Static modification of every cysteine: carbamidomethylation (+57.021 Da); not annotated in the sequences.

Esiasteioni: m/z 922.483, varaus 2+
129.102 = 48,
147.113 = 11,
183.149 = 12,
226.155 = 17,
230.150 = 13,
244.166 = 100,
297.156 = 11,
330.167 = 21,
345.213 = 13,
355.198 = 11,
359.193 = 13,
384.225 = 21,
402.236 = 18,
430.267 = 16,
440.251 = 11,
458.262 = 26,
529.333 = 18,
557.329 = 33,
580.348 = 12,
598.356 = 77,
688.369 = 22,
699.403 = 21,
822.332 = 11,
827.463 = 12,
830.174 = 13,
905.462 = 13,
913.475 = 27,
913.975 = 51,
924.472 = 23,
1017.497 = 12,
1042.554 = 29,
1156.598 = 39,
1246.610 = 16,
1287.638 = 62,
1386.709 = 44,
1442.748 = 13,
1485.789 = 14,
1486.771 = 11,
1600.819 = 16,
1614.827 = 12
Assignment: KTEVVMNSQQTPVGTPK
Confidence: 0.99
Modified residues: none; Calculated monoisotopic mass: 1842.9509 Da; Explained intensity: 86%; Cleavages seen: 13 of 16; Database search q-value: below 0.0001; Protein: Paralemmin-1 (PALM, O75781); Residues: 131-147; Protein's organism: Homo sapiens
Labelled peaks: 147.113 = y1+; 244.166 = y2+; 345.213 = y3+; 402.236 = y4+; 598.356 = y6+; 699.403 = y7+; 827.463 = y8+; 1042.554 = y10+; 1156.598 = y11+; 1287.638 = y12+; 1386.709 = y13+; 1614.827 = y15+; 230.150 = b2+; 359.193 = b3+; 458.262 = b4+; 557.329 = b5+; 688.369 = b6+; 1017.497 = b9+; 1246.610 = b11+; 129.102 = y1-H2O+; 226.155 = y2-H2O+; 384.225 = y4-H2O+; 580.348 = y6-H2O+; 440.251 = b4-H2O+; 430.267 = a4+; 529.333 = a5+; 913.475 = prec-H2O++; 913.975 = prec-NH3++; 330.167 = internal-TEV; 355.198 = internal-TPVG

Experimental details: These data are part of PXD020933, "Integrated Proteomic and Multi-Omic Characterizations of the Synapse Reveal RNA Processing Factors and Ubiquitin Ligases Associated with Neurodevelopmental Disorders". The study's record names Homo sapiens and Mus musculus. Conditions of this sample: strain: hiPSC-derived induced neurons; material: induced neurons; time: 3 weeks; extract: postsynaptic density fraction. Digestion: trypsin. Which instrument and fragmentation? Q Exactive and HCD.